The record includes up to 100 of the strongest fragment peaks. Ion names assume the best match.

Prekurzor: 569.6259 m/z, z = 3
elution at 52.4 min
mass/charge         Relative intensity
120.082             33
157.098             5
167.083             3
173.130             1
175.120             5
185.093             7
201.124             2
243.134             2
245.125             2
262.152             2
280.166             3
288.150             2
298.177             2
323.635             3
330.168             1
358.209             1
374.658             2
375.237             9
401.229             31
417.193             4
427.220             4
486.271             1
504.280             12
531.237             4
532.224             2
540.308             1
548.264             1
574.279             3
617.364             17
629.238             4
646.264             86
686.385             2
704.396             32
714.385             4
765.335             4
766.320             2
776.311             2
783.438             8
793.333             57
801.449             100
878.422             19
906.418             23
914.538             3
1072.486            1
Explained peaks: 175.12 = y1+ +R, 262.15 = y2+ +S, 375.24 = y3+ +L, 504.28 = y4+ +E, 617.36 = y5+ +L, 704.40 = y6+ +S, 801.45 = y7+ +P, 401.23 = y7++, 914.54 = y8+ +L, 288.15 = b2+ +RM, 417.19 = b3+ +E, 531.24 = b4+ +N, 646.26 = b5+ +D, 323.64 = b5++, 793.33 = b6+ +F, 906.42 = b7+ +L, 245.13 = y2-NH3+, 358.21 = y3-NH3+, 486.27 = y4-H2O+, 686.39 = y6-H2O+, 783.44 = y7-H2O+, 629.24 = b5-NH3+, 776.31 = b6-NH3+, 1072.49 = b9-H2O+, 765.34 = a6+, 878.42 = a7+, 157.10 = PS-CO internal, 167.08 = PS-H2O internal, 173.13 = SL-CO internal, 185.09 = PS internal, 201.12 = SL internal, 243.13 = LE internal, 280.17 = LPS-H2O internal, 298.18 = LPS internal, 330.17 = SLE internal, 427.22 = PSLE internal, 540.31 = PSLEL internal, 120.08 = imm F
Proposed sequence: RMENDFLPSLELSR 0.99
PTMs: none
Chemical formula: C73H119N21O24S
Share of listed intensity explained: 97%
Bonds covered: 12 of 13
Protein match: Inositol polyphosphate 5-phosphatase OCRL (OCRL, Q01968)
Residues whose order the peaks leave open: R1-M2

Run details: The origin of the sample is Homo sapiens. Fragmentation was carried out by HCD.